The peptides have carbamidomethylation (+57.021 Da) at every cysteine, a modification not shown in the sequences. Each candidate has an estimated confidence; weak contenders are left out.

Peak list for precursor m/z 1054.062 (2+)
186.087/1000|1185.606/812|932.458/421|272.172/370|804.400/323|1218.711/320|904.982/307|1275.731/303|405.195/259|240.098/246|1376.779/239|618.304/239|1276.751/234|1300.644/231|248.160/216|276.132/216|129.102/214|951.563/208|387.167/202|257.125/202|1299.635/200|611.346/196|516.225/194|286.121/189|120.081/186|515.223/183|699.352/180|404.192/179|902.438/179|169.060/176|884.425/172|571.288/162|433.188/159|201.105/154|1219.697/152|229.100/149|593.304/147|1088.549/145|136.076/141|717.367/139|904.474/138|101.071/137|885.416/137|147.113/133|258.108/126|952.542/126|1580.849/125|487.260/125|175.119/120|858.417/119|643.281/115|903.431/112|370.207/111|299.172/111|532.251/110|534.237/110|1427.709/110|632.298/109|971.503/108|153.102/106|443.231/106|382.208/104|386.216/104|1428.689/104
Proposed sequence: GQIPMGFTGPAVLQVTYVTK, probability 99%
Mods: none
Molecular formula: C97H155N23O27S
Calculated monoisotopic mass: 2106.1183 Da
Protein match: Uncharacterized protein (DPMN_097920, A0A9D4LBC7)
Residues: 118-137
Peptide ends: one end was not made by the enzyme
Order taken from the database: G1-Q2, P4-F7, P10-V15, T16-V18
Identified fragments:
186.087/1000 [b2]|1185.606/812 [none]|932.458/421 [none]|272.172/370 [none]|804.400/323 [none]|1218.711/320 [y11]|904.982/307 [y17++]|1275.731/303 [y12]|405.195/259 [none]|240.098/246 [none]|1376.779/239 [y13]|618.304/239 [none]|1276.751/234 [none]|1300.644/231 [none]|248.160/216 [y2]|276.132/216 [none]|129.102/214 [y1-H2O]|951.563/208 [none]|387.167/202 [none]|257.125/202 [none]|1299.635/200 [none]|611.346/196 [y5]|516.225/194 [none]|286.121/189 [int(PMG)]|120.081/186 [immonium F]|515.223/183 [none]|699.352/180 [none]|404.192/179 [none]|902.438/179 [none]|169.060/176 [b2-NH3]|884.425/172 [none]|571.288/162 [none]|433.188/159 [int(PMGF)]|201.105/154 [none]|1219.697/152 [none]|229.100/149 [none]|593.304/147 [none]|1088.549/145 [none]|136.076/141 [immonium Y]|717.367/139 [none]|904.474/138 [none]|101.071/137 [immonium Q]|885.416/137 [none]|147.113/133 [y1]|258.108/126 [none]|952.542/126 [none]|1580.849/125 [none]|487.260/125 [none]|175.119/120 [none]|858.417/119 [none]|643.281/115 [none]|903.431/112 [none]|370.207/111 [none]|299.172/111 [b3]|532.251/110 [none]|534.237/110 [int(PMGFT)]|1427.709/110 [none]|632.298/109 [none]|971.503/108 [none]|153.102/106 [none]|443.231/106 [none]|382.208/104 [none]|386.216/104 [none]|1428.689/104 [none]

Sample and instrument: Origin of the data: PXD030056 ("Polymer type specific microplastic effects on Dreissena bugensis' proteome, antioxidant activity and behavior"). Sample origin: Dreissena rostriformis bugensis. The sample: material: digestive gland. Peptides were generated by digestion with trypsin. These spectra were measured on Q Exactive HF-X.